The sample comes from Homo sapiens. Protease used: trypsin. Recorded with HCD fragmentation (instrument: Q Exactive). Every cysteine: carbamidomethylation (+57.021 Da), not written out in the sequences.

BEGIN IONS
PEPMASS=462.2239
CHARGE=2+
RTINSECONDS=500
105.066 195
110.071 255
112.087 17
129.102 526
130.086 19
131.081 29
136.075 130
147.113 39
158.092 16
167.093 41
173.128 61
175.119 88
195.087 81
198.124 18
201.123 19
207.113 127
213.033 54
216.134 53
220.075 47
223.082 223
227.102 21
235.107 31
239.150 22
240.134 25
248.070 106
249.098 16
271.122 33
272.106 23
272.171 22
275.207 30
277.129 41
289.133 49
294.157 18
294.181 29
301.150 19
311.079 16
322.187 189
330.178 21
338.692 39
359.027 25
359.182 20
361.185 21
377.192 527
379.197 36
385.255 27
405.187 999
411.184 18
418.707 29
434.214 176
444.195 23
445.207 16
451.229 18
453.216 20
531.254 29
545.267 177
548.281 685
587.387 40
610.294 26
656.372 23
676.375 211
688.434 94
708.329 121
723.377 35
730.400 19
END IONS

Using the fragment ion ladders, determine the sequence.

The precursor ion (m/z 462.2239, charge 2+) has a neutral mass of 922.433 Da.

y series, read from the C-terminus, starting from water plus a proton (19.018):
y1 175.119: +156.101 = R
y2 322.187: +147.068 = F
y3 451.229: +129.042 = E
y4 548.281: +97.052 = P
y5 676.375: +128.094 = K
How far from the last y ion to MH+? 247.07 = possibly C(+57.02) + S

Sequence with mass gaps: [247.07]KPEFR.

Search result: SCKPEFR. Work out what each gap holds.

247.07: SC[Carbamidomethyl], 247.063 by calculation
Peptide mass: 922.433 Da (calculated).

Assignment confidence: confident
Assigned peaks: 112.087 = immonium R-NH3, 158.092 = y1-NH3, 175.119 = y1, 220.075 = a2, 248.070 = b2, 322.187 = y2, 330.178 = y5-NH3^2+, 338.692 = y5^2+, 418.707 = y6^2+, 451.229 = y3, 453.216 = precursor-H2O^2+, 531.254 = y4-NH3, 548.281 = y4, 676.375 = y5